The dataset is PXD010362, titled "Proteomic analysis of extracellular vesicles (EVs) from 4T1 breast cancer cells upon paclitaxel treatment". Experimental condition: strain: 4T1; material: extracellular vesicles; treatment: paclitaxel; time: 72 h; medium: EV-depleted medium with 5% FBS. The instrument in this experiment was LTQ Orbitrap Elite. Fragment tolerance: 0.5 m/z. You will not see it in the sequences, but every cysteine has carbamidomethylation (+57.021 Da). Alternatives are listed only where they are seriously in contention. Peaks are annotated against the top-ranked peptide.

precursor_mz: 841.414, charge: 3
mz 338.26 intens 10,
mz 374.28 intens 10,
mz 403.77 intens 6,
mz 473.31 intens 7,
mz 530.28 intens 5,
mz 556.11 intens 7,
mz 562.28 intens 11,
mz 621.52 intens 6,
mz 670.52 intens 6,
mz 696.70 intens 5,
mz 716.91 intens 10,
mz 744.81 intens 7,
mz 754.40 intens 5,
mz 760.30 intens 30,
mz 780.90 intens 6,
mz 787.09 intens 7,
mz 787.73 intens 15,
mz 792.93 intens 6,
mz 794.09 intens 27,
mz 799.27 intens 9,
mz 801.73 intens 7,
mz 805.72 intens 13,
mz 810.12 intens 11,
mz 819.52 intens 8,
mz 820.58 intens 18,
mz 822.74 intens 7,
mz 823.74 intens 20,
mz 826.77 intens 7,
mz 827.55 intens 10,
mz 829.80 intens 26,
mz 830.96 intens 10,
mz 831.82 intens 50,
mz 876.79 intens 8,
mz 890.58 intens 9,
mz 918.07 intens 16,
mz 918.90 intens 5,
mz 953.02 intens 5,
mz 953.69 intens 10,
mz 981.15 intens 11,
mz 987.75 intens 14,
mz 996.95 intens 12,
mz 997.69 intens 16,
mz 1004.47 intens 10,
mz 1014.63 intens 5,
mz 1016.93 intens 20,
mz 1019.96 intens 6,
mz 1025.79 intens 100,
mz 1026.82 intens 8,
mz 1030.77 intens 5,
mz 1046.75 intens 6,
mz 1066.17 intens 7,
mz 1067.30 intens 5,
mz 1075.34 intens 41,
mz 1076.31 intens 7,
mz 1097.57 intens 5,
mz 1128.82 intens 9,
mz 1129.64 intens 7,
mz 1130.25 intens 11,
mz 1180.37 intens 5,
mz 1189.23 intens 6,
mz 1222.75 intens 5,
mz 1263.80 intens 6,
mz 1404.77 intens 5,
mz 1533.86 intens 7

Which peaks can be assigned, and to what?
b3	374.28
b5	530.28
y5	562.28
b12-18^2+	621.52
y14^2+	696.70
y24^3+	794.09
y8	805.72
y16^2+	810.12
b16^2+	823.74
y18^2+	918.07
y19^2+	953.69
b20^2+	981.15
y20^2+	996.95
y10	1004.47
y21^2+	1025.79
y22-18^2+	1066.17
y22^2+	1075.34
y13	1263.80

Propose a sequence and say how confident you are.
{"[Acetyl]-TTEVGSASEVKKGSDQAGADASKEK": "99%"}